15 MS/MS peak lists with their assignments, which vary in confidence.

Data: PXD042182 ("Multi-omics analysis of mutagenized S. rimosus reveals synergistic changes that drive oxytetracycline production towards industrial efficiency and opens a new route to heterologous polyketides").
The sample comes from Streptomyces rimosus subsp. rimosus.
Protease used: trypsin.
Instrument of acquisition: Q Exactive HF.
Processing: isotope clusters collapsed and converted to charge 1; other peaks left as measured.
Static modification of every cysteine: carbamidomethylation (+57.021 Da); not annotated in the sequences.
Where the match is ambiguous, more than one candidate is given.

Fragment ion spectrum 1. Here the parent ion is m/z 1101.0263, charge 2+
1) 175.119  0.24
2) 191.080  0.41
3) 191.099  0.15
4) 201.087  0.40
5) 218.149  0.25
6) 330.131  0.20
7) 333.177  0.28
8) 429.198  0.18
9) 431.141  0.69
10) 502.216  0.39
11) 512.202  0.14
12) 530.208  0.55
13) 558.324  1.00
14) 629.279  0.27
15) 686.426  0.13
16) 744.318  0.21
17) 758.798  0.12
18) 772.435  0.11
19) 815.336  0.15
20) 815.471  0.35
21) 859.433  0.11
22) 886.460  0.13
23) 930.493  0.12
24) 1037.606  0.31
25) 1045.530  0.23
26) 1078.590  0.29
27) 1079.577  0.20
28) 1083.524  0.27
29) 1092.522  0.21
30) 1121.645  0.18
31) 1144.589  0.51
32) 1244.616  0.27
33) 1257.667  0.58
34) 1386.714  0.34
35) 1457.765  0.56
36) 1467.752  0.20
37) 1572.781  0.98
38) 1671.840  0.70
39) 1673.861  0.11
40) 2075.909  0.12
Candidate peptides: {"AEDDVVDAEIVDDEKPKDAK": "99%"}
Order taken from the database: A1-E2, P16-K17, A19-K20
Annotation: 218.149: y2 | 333.177: y3 | 558.324: y5 | 686.426: y6 | 815.471: y7 | 930.493: y8 | 1045.530: y9 | 1144.589: y10 | 1257.667: y11 | 1386.714: y12 | 1457.765: y13 | 1572.781: y14 | 1671.840: y15 | 201.087: b2 | 431.141: b4 | 530.208: b5 | 629.279: b6 | 744.318: b7 | 815.336: b8 | 512.202: b5-H2O | 502.216: a5 | 1092.522: parent-NH3++ | 330.131: int DDV | 429.198: int DDVV

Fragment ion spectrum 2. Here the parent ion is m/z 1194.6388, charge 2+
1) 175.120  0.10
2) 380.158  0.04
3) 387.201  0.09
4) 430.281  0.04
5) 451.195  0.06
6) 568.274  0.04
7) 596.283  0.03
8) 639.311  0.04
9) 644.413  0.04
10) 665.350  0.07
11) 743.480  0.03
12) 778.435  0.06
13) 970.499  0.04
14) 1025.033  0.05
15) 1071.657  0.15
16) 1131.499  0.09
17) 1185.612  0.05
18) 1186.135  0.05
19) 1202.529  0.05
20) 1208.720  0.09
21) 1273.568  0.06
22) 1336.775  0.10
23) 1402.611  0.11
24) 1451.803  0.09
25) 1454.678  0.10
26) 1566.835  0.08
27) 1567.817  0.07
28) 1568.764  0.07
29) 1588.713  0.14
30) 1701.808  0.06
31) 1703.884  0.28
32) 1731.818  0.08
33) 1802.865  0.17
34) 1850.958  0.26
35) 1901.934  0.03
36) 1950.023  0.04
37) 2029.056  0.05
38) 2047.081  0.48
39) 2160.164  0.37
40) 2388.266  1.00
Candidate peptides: {"LDIPVFHDDQHGTAVVTLAALR": "99%"}
Order taken from the database: L1-D2, G12-V15, T17-L18, A19-L21
Annotation: 175.120: y1 | 430.281: y4 | 644.413: y6 | 743.480: y7 | 1071.657: y11 | 1208.720: y12 | 1336.775: y13 | 1451.803: y14 | 1566.835: y15 | 1703.884: y16 | 1850.958: y17 | 1950.023: y18 | 2047.081: y19 | 2160.164: y20 | 2029.056: y19-H2O | 1186.135: parent-NH3++ | 2388.266: parent | 596.283: int PVFHD

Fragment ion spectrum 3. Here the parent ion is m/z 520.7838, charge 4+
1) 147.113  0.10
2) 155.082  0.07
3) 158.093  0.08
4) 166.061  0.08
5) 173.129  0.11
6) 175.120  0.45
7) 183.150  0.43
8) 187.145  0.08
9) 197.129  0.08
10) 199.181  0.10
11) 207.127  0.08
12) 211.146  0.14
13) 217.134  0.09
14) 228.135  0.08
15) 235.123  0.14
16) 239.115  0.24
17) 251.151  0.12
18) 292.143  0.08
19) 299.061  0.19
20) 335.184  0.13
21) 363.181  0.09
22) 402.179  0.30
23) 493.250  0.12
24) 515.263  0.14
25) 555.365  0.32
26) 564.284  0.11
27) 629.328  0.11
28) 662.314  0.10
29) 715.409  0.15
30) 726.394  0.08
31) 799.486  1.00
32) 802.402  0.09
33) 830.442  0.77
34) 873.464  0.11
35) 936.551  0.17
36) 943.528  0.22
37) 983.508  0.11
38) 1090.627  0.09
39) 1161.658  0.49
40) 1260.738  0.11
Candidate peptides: {"THYLFGTVAGPHPFPALVR": "99%"}
Order taken from the database: T1-H2, F5-T7, G10-P11, P13-F14, P15-V18
Annotation: 175.120: y1 | 555.365: y5 | 799.486: y7 | 936.551: y8 | 1090.627: y10 | 1161.658: y11 | 1260.738: y12 | 239.115: b2 | 402.179: b3 | 515.263: b4 | 158.093: y1-NH3 | 155.082: int GP | 228.135: int VAG | 292.143: int GPH | 363.181: int AGPH

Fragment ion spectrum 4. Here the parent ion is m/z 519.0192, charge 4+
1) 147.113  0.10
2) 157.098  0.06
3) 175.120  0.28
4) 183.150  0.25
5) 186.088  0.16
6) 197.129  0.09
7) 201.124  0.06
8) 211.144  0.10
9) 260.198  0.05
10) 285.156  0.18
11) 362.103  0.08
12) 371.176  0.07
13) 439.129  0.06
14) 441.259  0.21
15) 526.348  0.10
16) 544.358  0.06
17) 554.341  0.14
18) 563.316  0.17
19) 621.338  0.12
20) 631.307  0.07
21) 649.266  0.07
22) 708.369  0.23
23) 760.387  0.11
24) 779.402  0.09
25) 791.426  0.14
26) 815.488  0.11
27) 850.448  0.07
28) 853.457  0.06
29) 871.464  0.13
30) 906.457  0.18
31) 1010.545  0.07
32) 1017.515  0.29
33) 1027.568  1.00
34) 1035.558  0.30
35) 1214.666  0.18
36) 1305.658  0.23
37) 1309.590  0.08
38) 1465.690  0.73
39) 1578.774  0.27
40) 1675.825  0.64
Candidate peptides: {"VGQLPICYDPDRDAAVKR": "99%"}
Order taken from the database: V1-G2, Y8-D9, P10-D11, R12-D13, A14-K17
Annotation: 175.120: y1 | 544.358: y5 | 815.488: y7 | 1027.568: y9 | 1305.658: y11 | 1465.690: y12 | 1578.774: y13 | 1675.825: y14 | 157.098: b2 | 285.156: b3 | 1010.545: y9-NH3 | 183.150: int LP-CO | 186.088: int GQ | 211.144: int LP | 371.176: int PIC | 439.129: int CYD | 649.266: int PICYD

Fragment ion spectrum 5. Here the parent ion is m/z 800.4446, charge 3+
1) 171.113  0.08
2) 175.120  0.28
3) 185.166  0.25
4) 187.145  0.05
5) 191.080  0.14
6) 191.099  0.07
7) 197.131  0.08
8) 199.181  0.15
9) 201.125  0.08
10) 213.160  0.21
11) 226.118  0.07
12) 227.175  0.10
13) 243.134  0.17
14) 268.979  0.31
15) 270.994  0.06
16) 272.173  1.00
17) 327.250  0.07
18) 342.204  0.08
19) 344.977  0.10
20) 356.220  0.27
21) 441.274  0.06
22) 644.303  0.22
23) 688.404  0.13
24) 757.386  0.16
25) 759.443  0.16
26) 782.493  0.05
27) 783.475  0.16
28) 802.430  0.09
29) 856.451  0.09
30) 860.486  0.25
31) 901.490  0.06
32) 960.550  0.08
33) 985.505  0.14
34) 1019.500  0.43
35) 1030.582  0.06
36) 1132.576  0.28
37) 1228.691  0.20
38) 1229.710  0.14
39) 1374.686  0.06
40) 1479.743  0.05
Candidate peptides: {"LVEVVSCVLTAPTAVTAVTELAR": "90%"}
Order taken from the database: L1-V2, V5-A11, P12-T13, A14-V15, V18-A22
Annotation: 175.120: y1 | 688.404: y6 | 759.443: y7 | 860.486: y8 | 1030.582: y10 | 1228.691: y12 | 213.160: b2 | 342.204: b3 | 441.274: b4 | 185.166: a2

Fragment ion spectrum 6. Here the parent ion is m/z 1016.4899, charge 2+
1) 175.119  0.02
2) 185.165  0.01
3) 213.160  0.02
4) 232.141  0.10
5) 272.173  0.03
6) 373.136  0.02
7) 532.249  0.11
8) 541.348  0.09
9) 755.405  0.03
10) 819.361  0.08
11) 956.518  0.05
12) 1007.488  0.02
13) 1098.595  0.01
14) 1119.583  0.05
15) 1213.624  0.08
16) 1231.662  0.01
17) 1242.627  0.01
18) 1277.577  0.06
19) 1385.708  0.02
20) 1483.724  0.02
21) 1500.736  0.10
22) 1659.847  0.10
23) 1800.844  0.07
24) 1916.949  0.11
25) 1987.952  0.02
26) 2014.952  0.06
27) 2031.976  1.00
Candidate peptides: {"DAADILRPVFDATDGQDGR": "99%"}
Order taken from the database: A2-D4, I5-R7, P8-F10, A12-T13, G15-D17
Annotation: 175.119: y1 | 232.141: y2 | 532.249: y5 | 819.361: y8 | 1277.577: y12 | 1659.847: y15 | 1916.949: y18 | 373.136: b4 | 755.405: b7 | 1098.595: b10 | 1213.624: b11 | 1385.708: b13 | 1500.736: b14 | 1800.844: b17 | 1007.488: parent-H2O++ | 2031.976: parent

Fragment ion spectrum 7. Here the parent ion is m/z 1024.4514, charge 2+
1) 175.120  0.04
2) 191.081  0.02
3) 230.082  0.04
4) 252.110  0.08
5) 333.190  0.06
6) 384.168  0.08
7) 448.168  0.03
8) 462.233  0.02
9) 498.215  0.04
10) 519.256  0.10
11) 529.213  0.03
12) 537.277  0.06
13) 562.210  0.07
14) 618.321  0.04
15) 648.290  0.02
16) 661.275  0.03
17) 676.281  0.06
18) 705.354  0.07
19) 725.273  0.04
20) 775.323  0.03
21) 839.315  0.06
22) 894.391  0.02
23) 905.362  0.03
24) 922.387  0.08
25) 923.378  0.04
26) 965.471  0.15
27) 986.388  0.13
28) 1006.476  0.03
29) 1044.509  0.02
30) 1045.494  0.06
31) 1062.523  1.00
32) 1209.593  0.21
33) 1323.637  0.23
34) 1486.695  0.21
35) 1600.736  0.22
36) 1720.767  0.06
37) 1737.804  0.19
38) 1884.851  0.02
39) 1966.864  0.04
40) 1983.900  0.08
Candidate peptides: {"YM[Oxidation]HNYNFPPYSVGETGR": "99%"}
Order taken from the database: P9-Y10, T15-G16
Annotation: 175.120: y1 | 333.190: y3 | 462.233: y4 | 519.256: y5 | 618.321: y6 | 705.354: y7 | 965.471: y9 | 1062.523: y10 | 1209.593: y11 | 1323.637: y12 | 1486.695: y13 | 1600.736: y14 | 1737.804: y15 | 1884.851: y16 | 448.168: b3 | 562.210: b4 | 725.273: b5 | 839.315: b6 | 986.388: b7 | 1044.509: y10-H2O | 1045.494: y10-NH3 | 1720.767: y15-NH3 | 384.168: b3-CH4SO | 498.215: b4-CH4SO | 661.275: b5-CH4SO | 775.323: b6-CH4SO | 922.387: b7-CH4SO | 252.110: int HN

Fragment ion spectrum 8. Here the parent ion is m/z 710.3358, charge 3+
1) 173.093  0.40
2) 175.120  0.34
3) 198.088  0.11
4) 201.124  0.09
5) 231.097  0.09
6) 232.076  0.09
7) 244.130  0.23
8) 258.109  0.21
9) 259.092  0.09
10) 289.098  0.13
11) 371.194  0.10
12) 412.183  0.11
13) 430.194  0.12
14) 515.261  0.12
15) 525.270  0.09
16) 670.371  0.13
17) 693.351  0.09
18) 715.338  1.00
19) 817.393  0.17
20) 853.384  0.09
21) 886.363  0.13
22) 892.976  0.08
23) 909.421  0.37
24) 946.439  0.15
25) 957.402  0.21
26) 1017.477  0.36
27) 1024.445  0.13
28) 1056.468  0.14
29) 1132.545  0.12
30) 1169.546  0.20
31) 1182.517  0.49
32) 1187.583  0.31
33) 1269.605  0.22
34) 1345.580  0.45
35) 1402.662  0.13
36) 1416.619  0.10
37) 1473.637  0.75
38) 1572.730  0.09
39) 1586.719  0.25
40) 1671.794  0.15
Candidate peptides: {"TAAADLIGAYGTDGHPAEQDR": "99%"}
Order taken from the database: T1-A2, A4-D5, G11-T12, G14-H15, P16-D20
Annotation: 175.120: y1 | 715.338: y6 | 909.421: y8 | 1024.445: y9 | 1182.517: y11 | 1345.580: y12 | 1416.619: y13 | 1473.637: y14 | 1586.719: y15 | 173.093: b2 | 244.130: b3 | 430.194: b5 | 412.183: b5-H2O | 525.270: b6-H2O | 258.109: int EQ | 371.194: int AADL

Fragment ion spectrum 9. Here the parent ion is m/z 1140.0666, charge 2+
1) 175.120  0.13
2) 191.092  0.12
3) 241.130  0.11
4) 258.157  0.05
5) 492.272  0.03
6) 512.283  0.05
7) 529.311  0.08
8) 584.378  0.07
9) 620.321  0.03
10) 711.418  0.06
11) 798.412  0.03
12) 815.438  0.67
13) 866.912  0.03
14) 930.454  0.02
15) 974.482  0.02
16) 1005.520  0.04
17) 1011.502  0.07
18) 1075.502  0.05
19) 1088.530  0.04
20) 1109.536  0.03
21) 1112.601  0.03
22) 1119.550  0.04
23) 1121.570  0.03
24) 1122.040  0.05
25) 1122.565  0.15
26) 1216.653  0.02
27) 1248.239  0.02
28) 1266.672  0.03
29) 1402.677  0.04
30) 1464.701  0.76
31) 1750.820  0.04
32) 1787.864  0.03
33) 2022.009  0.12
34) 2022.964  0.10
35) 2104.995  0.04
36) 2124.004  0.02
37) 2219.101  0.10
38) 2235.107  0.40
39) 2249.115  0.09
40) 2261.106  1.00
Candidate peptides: {"TRPHGSQLGAWASDQSAPVASR": "90%"}
Order taken from the database: T1-R2, P3-H4, G5-L8, G9-A10, A12-S13, Q15-A17, P18-S21
Annotation: 175.120: y1 | 529.311: y5 | 815.438: y8 | 930.454: y9 | 1088.530: y11 | 1402.677: y14 | 1787.864: y18 | 2022.009: y20 | 1011.502: y20++ | 258.157: b2 | 492.272: b4 | 1005.520: b10 | 1464.701: b14 | 1750.820: b17 | 2104.995: b21 | 512.283: y5-NH3 | 798.412: y8-NH3 | 241.130: b2-NH3 | 866.912: b17-H2O++ | 620.321: int PHGSQL

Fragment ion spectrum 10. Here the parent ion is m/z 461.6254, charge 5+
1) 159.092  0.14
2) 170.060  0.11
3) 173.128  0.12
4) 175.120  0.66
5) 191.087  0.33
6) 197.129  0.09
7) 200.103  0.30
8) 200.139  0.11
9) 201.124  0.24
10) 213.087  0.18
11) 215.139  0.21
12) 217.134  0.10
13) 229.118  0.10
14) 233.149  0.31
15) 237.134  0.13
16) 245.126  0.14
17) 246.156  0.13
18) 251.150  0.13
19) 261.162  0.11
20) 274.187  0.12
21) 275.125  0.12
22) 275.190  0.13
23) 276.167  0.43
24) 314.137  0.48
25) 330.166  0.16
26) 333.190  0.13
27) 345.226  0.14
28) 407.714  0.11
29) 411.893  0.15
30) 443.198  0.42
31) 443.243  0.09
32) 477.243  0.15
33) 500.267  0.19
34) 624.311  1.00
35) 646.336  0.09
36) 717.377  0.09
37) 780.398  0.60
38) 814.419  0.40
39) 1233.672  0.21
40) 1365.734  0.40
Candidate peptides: {"LSDLSAHPSSYGFPAHHPPMR": "60%", "something unlisted": "40%"}
Annotation: 175.120: y1 | 500.267: y4 | 201.124: b2 | 173.128: a2

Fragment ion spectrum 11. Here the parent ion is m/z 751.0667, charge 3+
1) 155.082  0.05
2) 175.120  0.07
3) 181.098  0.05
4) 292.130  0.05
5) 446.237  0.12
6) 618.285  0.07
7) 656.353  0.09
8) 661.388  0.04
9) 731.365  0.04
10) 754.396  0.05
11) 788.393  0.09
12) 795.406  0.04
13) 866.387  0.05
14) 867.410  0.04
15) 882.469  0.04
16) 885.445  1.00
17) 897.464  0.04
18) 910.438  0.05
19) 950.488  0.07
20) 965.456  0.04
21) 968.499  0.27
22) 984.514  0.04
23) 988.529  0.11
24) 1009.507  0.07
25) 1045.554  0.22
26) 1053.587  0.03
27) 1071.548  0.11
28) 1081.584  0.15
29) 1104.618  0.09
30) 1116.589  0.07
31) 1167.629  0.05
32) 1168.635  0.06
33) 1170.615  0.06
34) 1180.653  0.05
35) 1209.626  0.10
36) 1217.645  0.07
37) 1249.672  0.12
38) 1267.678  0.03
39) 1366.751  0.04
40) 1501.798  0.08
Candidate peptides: {"GHPPVPAPGSAIVSVPGLGDAAER": "99%"}
Order taken from the database: G1-V5, P6-A7, P8-S10, G19-D20, A21-E23
Annotation: 175.120: y1 | 446.237: y4 | 618.285: y6 | 731.365: y7 | 788.393: y8 | 885.445: y9 | 984.514: y10 | 1071.548: y11 | 1170.615: y12 | 882.469: y19++ | 656.353: b7 | 897.464: b10 | 968.499: b11 | 1081.584: b12 | 1180.653: b13 | 1267.678: b14 | 1366.751: b15 | 950.488: b11-H2O | 1249.672: b14-H2O | 1053.587: a12 | 155.082: int PG

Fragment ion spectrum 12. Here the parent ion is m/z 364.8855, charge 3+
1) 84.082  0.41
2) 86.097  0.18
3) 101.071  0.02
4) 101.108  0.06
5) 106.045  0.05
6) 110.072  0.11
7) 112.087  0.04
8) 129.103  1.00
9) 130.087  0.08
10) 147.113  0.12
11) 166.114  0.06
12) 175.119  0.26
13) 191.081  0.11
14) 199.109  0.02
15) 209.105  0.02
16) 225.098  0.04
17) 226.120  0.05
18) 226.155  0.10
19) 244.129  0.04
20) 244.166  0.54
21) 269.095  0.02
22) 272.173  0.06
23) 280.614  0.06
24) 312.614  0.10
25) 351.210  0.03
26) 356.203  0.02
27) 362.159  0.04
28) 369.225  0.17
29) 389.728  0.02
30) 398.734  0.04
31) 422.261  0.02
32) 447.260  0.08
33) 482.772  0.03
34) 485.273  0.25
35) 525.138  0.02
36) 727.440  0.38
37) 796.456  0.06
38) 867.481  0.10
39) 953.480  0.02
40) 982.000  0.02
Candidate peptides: {"AKPPKEPTPK": "90%"}
Order taken from the database: A1-K2, P4-T8
Annotation: 147.113: y1 | 244.166: y2 | 796.456: y7 | 398.734: y7++ | 447.260: y8++ | 129.103: y1-H2O | 130.087: y1-NH3 | 226.155: y2-H2O | 389.728: y7-H2O++ | 84.082: K-NH3 immonium | 101.108: K immonium

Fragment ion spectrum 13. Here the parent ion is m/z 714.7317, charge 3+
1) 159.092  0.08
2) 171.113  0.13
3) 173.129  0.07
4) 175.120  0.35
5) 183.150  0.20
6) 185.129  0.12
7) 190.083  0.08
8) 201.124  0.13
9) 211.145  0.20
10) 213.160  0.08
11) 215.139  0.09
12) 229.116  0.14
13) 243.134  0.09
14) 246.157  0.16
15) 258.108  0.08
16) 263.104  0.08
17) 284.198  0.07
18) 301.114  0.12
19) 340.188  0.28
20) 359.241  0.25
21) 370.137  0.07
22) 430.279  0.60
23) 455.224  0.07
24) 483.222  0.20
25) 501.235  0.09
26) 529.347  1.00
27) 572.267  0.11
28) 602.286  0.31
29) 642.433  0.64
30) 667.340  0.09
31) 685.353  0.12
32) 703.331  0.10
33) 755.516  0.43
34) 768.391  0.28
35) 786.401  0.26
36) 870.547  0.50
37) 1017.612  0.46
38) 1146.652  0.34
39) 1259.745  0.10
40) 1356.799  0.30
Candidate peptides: no confident match

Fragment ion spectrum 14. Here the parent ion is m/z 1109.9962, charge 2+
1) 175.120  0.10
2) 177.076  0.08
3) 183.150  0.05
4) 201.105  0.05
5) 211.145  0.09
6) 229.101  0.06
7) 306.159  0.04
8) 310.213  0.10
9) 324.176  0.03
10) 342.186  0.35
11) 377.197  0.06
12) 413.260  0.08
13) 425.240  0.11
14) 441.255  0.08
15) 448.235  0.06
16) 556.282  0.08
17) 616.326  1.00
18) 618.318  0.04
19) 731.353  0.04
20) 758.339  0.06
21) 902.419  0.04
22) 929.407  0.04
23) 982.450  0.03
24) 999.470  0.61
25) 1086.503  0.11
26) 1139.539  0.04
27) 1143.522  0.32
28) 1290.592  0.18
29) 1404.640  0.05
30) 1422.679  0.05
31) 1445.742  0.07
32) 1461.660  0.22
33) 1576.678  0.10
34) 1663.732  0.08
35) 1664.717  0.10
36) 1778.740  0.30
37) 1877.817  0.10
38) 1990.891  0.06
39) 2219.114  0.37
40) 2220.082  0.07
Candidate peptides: no reliable match

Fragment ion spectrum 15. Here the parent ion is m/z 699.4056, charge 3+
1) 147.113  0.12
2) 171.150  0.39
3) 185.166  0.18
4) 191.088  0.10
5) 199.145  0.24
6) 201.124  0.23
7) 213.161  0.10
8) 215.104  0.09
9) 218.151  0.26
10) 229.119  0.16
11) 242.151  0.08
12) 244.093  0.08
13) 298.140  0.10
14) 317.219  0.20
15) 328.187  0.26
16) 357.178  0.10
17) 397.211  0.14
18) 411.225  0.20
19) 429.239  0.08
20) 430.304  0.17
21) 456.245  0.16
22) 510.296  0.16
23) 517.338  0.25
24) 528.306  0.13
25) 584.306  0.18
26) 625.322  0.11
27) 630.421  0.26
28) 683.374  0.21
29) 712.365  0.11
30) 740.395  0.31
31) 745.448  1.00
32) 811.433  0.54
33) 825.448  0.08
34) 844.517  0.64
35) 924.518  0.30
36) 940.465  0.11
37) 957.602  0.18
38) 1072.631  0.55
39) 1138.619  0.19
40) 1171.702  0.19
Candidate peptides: {"VVGDALQGALVDLVDLSLVAK via the M+1 peak": "90%"}
Order taken from the database: G3-Q7
Annotation: 147.113: y1 | 218.151: y2 | 317.219: y3 | 430.304: y4 | 517.338: y5 | 630.421: y6 | 745.448: y7 | 844.517: y8 | 957.602: y9 | 1072.631: y10 | 1171.702: y11 | 199.145: b2 | 683.374: b7 | 740.395: b8 | 811.433: b9 | 924.518: b10 | 1138.619: b12 | 201.124: y2-NH3 | 528.306: y10-NH3++ | 171.150: a2 | 185.166: int LV-CO | 213.161: int LV | 215.104: int VD | 229.119: int DL | 242.151: int LQ | 244.093: int GDA | 328.187: int LVD | 357.178: int GDAL | 429.239: int DLSL